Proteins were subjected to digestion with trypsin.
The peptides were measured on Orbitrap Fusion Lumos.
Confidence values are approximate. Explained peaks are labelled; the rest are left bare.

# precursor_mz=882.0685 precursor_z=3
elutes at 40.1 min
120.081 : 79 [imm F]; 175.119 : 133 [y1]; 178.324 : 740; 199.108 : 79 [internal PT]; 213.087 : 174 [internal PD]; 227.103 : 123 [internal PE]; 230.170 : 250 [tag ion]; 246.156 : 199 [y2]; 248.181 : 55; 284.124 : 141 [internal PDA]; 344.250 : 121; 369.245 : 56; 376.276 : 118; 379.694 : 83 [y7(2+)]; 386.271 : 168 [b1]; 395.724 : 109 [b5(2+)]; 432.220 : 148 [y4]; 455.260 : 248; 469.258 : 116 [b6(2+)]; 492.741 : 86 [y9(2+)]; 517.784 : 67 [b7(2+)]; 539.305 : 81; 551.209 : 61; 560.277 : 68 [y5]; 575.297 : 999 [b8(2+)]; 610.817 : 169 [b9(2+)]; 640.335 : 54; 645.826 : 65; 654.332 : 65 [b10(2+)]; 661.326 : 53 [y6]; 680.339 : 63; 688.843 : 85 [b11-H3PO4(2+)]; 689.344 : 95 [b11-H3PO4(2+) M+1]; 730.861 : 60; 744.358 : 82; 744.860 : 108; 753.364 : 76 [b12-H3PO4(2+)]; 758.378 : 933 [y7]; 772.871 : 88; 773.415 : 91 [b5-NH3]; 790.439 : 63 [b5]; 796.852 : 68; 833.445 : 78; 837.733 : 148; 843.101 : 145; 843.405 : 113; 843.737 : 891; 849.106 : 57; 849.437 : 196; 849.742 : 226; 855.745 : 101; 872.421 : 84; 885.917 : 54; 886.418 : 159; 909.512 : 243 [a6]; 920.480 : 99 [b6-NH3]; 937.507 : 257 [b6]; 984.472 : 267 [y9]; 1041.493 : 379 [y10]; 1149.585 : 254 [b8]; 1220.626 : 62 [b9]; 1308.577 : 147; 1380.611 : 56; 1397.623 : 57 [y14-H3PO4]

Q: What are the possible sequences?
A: [TMT6plex]-RPYSGFPDASS[Phospho]EGPEPTQGEAR
Estimated probability: 0.90
Could also be: [TMT6plex]-RPYSGFPDAS[Phospho]SEGPEPTQGEAR (0.05)

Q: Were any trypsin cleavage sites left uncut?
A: Missed sites: 0.